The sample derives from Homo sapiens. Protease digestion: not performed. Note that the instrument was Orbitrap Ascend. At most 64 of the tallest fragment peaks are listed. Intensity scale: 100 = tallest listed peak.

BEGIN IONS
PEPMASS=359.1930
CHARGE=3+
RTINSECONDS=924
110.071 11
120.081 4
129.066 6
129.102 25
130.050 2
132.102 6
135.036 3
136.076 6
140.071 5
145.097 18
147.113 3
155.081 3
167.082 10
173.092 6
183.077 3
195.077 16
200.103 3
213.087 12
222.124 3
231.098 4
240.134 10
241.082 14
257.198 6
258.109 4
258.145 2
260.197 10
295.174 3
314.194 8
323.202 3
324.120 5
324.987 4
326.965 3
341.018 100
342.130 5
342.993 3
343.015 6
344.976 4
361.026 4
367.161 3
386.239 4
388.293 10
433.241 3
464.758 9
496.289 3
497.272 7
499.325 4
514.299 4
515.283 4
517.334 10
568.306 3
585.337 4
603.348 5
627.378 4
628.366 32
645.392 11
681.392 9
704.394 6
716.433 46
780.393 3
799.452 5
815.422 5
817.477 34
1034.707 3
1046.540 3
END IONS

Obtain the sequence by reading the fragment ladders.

With a charge of 3+, the precursor at m/z 359.1930 amounts to 1074.557 Da as a neutral molecule.

y series, read from the C-terminus, beginning at water plus a proton (19.018):
y1 132.102: +113.084 = L/I
y2 260.197: +128.095 = K
y3 388.293: +128.096 = K
y4 517.334: +129.041 = E
y5 645.392: +128.058 = Q
y6 716.433: +71.041 = A
y7 817.477: +101.044 = T
Step from the final y ion to the whole peptide (MH+): 258.09 = tentatively E + E

Together the steps give {258.09}TAQEKKL, with each open stretch written as its mass. I and L are not distinguished.

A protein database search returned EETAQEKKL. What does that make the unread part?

258.09: EE, 258.085 by calculation
Its calculated mass is 1074.556 Da, and the precursor gives 1074.557.

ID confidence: 0.99
Interpreted peaks: y1 +L = 132.102 | y2 +K = 260.197 | y3 +K = 388.293 | y4 +E = 517.334 | y5 +Q = 645.392 | y5++ = 323.202 | y6 +A = 716.433 | y7 +T = 817.477 | y4-H2O = 499.325 | y5-H2O = 627.378 | y5-NH3 = 628.366 | y5-H2O++ = 314.194 | y8-H2O++ = 464.758 | b2-H2O = 241.082 | b3-H2O = 342.130 | a2 = 231.098 | internal-EKK = 386.239 | internal-QEKK = 514.299